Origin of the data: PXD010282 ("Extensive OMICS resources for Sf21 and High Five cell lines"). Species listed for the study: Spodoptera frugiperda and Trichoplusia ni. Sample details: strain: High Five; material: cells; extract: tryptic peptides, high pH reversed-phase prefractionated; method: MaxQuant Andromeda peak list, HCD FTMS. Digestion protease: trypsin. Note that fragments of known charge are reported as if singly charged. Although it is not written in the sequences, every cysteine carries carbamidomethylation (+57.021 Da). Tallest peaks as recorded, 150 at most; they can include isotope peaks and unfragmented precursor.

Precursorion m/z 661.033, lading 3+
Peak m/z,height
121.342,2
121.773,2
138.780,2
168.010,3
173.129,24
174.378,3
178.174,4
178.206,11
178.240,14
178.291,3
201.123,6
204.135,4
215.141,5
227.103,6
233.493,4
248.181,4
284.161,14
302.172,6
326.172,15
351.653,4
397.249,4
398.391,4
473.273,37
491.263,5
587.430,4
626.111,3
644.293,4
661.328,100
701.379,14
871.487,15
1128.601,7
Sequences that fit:
* SLTIPEVLEQGLLDPATGK (probable)
Calculated monoisotopic mass: 1980.0779 Da
Matched intensity: 47%
Bond coverage: 7 of 18
Precursor neutral mass: 1980.077 Da
Ion assignments: a2 at 173.129, b2 at 201.123, y2 at 204.135, int. LT at 215.141, int. PE at 227.103, b3-H2O at 284.161, b3 at 302.172, int. PEV at 326.172, b4-H2O at 397.249, y5 at 473.273, y7 at 701.379, y9 at 871.487, y11 at 1128.601